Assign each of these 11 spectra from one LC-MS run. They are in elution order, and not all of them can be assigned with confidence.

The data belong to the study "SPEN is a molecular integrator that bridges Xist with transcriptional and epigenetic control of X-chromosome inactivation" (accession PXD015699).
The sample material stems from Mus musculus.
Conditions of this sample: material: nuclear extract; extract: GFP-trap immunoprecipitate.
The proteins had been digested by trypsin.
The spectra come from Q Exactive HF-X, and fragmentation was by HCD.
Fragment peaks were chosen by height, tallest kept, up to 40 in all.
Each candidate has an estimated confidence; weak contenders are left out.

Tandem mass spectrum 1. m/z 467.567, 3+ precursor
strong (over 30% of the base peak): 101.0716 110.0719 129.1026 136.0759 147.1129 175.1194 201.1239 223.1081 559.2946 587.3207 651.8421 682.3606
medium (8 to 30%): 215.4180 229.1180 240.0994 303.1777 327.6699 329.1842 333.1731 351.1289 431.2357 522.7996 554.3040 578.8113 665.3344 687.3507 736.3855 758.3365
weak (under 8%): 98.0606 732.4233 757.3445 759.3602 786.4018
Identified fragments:
m/z 175.1194: y1
m/z 303.1777: y2
m/z 431.2357: y3
m/z 559.2946: y4
m/z 687.3507: y5
m/z 329.1842: b3
m/z 101.0716: a1
Peptide call: QSLEQQQQQQR
Conf.: confident, 99%
Share of listed intensity explained: 21%
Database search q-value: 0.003

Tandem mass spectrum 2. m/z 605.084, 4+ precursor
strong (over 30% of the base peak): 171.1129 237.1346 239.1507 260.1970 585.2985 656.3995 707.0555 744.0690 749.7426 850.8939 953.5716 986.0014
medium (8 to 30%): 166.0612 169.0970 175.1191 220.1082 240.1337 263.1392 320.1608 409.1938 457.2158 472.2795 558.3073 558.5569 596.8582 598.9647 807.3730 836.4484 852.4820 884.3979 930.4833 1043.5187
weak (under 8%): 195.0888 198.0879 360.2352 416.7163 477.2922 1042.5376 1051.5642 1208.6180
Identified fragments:
m/z 260.1970: y2
m/z 472.2795: y4
m/z 852.4820: y14(2+)
m/z 707.0555: y18(3+)
m/z 749.7426: y19(3+)
m/z 171.1129: b2
m/z 1051.5642: y18-17(2+)
Peptide call: AVQSTINHVKEERPEKVPDLK
Conf.: fairly confident, 90%
Share of listed intensity explained: 24%
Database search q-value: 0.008
Protein match: E3 SUMO-protein ligase NSE2 (Nsmce2, Q91VT1)
Position in protein: 81-101
Taxon: Mus musculus

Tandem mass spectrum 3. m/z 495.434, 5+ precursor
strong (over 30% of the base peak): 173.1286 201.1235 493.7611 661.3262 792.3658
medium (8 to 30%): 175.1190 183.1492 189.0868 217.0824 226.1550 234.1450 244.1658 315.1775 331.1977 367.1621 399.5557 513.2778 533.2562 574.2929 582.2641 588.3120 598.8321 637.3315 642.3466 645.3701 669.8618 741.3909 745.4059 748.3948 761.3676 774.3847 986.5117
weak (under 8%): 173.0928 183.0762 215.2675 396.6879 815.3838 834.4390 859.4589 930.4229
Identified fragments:
m/z 234.1450: y2
m/z 815.3838: y7
m/z 930.4229: y8
m/z 315.1775: b3
m/z 582.2641: b10(2+)
m/z 173.0928: y3-18(2+)
Peptide call: RTGYEQFHSGPSPVDHDSLESK
Conf.: tentative, 60%
Likely also present: REGLGLDVERVNK/3 at m/z 495.61, with b5 513.2778, y5 645.3701, b7 741.3909, y7 859.4589

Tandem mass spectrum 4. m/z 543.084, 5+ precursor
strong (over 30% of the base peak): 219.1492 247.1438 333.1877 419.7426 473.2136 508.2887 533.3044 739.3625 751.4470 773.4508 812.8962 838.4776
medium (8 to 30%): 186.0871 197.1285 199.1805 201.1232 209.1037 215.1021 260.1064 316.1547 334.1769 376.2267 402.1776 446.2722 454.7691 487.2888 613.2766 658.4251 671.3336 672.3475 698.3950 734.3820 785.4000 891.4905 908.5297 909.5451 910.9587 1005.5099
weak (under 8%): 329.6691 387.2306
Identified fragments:
m/z 333.1877: y3
m/z 446.2722: y4
m/z 533.3044: y5
m/z 891.4905: y9
m/z 402.1776: b3
m/z 473.2136: b4
m/z 739.3625: b13(2+)
m/z 812.8962: b14(2+)
m/z 910.9587: b16(2+)
Peptide call: TYHAPAQQLTHTQFPVASSISLASR
Conf.: fairly confident, 90%
Share of listed intensity explained: 32%
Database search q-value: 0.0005
Protein match: Msx2-interacting protein (Spen, Q62504)
Position in protein: 3286-3310
Taxon: Mus musculus

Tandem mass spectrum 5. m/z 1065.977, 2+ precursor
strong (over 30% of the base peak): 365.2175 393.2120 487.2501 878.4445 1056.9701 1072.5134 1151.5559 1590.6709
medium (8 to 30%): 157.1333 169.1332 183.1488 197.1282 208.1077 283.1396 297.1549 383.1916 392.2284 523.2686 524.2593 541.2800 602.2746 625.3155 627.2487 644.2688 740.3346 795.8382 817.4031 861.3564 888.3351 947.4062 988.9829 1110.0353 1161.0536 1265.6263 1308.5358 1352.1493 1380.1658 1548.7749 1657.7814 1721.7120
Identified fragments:
m/z 644.2688: y6
m/z 888.3351: y8
m/z 1308.5358: y12
m/z 1590.6709: y15
m/z 795.8382: y15(2+)
m/z 1721.7120: y16
m/z 861.3564: y16(2+)
m/z 297.1549: b3
m/z 541.2800: b5
m/z 627.2487: y6-17
m/z 208.1077: b2-18
m/z 392.2284: b4-18
m/z 393.2120: b4-17
m/z 523.2686: b5-18
m/z 1056.9701: parent-18(2+)
m/z 283.1396: internal-PGQ
Peptide call: QPAIMPGQSYGLEDGSCSYK
Conf.: fairly confident, 90%
Share of listed intensity explained: 42%
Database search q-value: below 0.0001
Protein match: Heterogeneous nuclear ribonucleoprotein L (Hnrnpl, Q8R081)
Position in protein: 453-472
Taxon: Mus musculus

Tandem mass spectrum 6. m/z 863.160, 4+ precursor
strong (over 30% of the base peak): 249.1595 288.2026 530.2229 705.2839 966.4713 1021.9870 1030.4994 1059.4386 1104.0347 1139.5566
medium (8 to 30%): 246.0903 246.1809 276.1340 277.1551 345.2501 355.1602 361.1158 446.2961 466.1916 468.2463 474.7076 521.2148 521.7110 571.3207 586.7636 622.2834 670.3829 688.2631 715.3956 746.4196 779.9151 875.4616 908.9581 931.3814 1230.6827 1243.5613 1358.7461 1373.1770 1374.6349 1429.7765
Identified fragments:
m/z 246.1809: y2
m/z 345.2501: y3
m/z 446.2961: y4
m/z 746.4196: y6
m/z 875.4616: y7
m/z 1230.6827: y10
m/z 1358.7461: y11
m/z 1429.7765: y12
m/z 715.3956: y12(2+)
m/z 779.9151: y13(2+)
m/z 908.9581: y15(2+)
m/z 966.4713: y16(2+)
m/z 1030.4994: y17(2+)
m/z 1104.0347: y18(2+)
m/z 1139.5566: y19(2+)
m/z 1373.1770: y23(2+)
m/z 246.0903: b2
m/z 361.1158: b3
m/z 705.2839: b6
m/z 931.3814: b8
m/z 466.1916: b8(2+)
m/z 1059.4386: b9
m/z 530.2229: b9(2+)
m/z 586.7636: b10(2+)
m/z 1243.5613: b11
m/z 622.2834: b11(2+)
m/z 1021.9870: y17-17(2+)
m/z 688.2631: b6-17
m/z 521.2148: b9-18(2+)
m/z 521.7110: b9-17(2+)
m/z 276.1340: internal-FQ
m/z 355.1602: internal-PEQ
m/z 468.2463: internal-PEQI
Peptide call: MNDSKEPEQIAFQDEEEAQLNKENWTVVK
Conf.: confident, 99%
Share of listed intensity explained: 87%
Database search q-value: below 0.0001
Protein match: Chromatin assembly factor 1 subunit B (Chaf1b, Q9D0N7)
Position in protein: 95-123
Taxon: Mus musculus

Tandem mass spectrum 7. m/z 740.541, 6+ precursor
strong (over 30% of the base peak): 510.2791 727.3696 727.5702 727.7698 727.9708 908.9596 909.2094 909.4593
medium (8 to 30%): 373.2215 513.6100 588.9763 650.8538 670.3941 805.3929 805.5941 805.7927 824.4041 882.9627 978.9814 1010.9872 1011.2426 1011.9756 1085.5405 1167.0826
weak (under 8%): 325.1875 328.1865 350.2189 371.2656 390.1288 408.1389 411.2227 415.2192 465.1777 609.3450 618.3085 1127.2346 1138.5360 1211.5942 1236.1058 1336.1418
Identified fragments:
m/z 373.2215: y3
m/z 510.2791: y4
m/z 609.3450: y5
m/z 513.6100: y13(3+)
m/z 882.9627: y15(2+)
m/z 588.9763: y15(3+)
m/z 1085.5405: y18(2+)
m/z 1167.0826: y19(2+)
m/z 1211.5942: y31(3+)
Peptide call: LSVVEYDPGTHDLKTLSLHYFEEPELRDGFVQNVHTPR
Conf.: tentative, 60%

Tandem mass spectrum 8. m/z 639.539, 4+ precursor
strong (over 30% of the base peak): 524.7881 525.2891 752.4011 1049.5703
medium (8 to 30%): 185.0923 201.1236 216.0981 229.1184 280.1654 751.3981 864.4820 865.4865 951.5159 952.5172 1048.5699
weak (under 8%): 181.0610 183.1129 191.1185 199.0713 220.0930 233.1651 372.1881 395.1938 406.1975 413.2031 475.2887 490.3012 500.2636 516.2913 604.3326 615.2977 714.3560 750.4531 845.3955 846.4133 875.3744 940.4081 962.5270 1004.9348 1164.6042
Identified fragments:
m/z 500.2636: y4
m/z 615.2977: y5
m/z 714.3560: y6
m/z 845.3955: y7
m/z 940.4081: y16(2+)
m/z 1004.9348: y17(2+)
m/z 216.0981: b2
m/z 199.0713: b2-17
Peptide call: SQAFIEMETREDAMAMVDHCLK
Conf.: fairly confident, 90%
Share of listed intensity explained: 8%
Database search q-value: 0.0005
Likely also present: LDPSIFESLQK/2 at m/z 638.84, with b2 229.1184, b4 413.2031, y4 475.2887, y5 604.3326, y6 751.3981, y7 864.4820, y8 951.5159, y9 1048.5699

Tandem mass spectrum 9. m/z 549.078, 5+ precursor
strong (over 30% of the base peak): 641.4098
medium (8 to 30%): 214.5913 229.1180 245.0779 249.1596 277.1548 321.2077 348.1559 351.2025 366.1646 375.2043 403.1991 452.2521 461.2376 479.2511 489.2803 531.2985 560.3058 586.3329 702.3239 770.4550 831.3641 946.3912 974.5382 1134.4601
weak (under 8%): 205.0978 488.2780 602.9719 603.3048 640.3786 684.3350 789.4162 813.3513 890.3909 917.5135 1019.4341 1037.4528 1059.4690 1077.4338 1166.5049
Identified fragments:
m/z 641.4098: y5
m/z 321.2077: y5(2+)
m/z 770.4550: y6
m/z 917.5135: y7
m/z 974.5382: y8
m/z 602.9719: y15(3+)
m/z 684.3350: y17(3+)
m/z 366.1646: b3
m/z 479.2511: b4
m/z 348.1559: b3-18
m/z 461.2376: b4-18
m/z 560.3058: b5-18
m/z 205.0978: internal-GF
m/z 229.1180: internal-LD
m/z 245.0779: internal-DE
m/z 249.1596: internal-YL-28
m/z 277.1548: internal-YL
m/z 603.3048: y15(3+) isotope
Peptide call: TTYLVLDEADRMLDMGFEPQIRK
Conf.: fairly confident, 90%
Share of listed intensity explained: 60%
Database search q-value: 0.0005
Protein match: Probable ATP-dependent RNA helicase DDX5 (Ddx5, Q61656)
Position in protein: 242-264
Taxon: Mus musculus

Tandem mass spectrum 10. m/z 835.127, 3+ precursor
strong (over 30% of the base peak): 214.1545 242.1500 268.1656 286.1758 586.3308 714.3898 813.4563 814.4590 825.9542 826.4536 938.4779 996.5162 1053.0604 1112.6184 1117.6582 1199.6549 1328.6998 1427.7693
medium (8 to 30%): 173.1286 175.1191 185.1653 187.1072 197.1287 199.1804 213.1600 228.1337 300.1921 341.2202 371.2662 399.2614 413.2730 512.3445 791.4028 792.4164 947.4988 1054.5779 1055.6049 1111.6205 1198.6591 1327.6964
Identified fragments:
m/z 1117.6582: y10
m/z 996.5162: y18(2+)
m/z 1053.0604: y19(2+)
m/z 187.1072: b2
m/z 286.1758: b3
m/z 399.2614: b4
m/z 512.3445: b5
m/z 938.4779: y17-17(2+)
m/z 268.1656: b3-18
m/z 371.2662: a4
m/z 300.1921: internal-SVL
m/z 341.2202: internal-IVQ
m/z 413.2730: internal-SVLI
Peptide call: VSVLIVQQTDTSDPEKVVSAFLK
Conf.: tentative, 60%

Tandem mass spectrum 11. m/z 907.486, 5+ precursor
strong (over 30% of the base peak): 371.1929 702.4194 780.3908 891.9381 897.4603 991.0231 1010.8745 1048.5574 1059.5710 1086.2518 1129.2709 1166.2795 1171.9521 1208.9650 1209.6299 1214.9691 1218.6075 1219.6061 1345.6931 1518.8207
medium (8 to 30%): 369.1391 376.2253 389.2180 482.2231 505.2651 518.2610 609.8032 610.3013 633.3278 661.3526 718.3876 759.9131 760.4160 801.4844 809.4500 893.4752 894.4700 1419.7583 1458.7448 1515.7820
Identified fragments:
m/z 702.4194: y6
m/z 801.4844: y7
m/z 1059.5710: y9
m/z 1419.7583: y12
m/z 1518.8207: y13
m/z 759.9131: y13(2+)
m/z 809.4500: y14(2+)
m/z 991.0231: y17(2+)
m/z 376.2253: b3
m/z 505.2651: b4
m/z 633.3278: b5
m/z 780.3908: b6
m/z 893.4752: b7
m/z 1458.7448: b24(2+)
m/z 371.1929: internal-LEQ
m/z 389.2180: internal-QFL
m/z 518.2610: internal-LEQF
m/z 760.4160: y13(2+) isotope
Peptide call: YVLEQFLQQELLINITEHELVPEHVVMTKEEVTELLAR
Conf.: fairly confident, 90%
Share of listed intensity explained: 38%
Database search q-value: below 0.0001
Protein match: DNA-directed RNA polymerases I, II, and III subunit RPABC1 (Polr2e, Q80UW8)
Position in protein: 125-162
Taxon: Mus musculus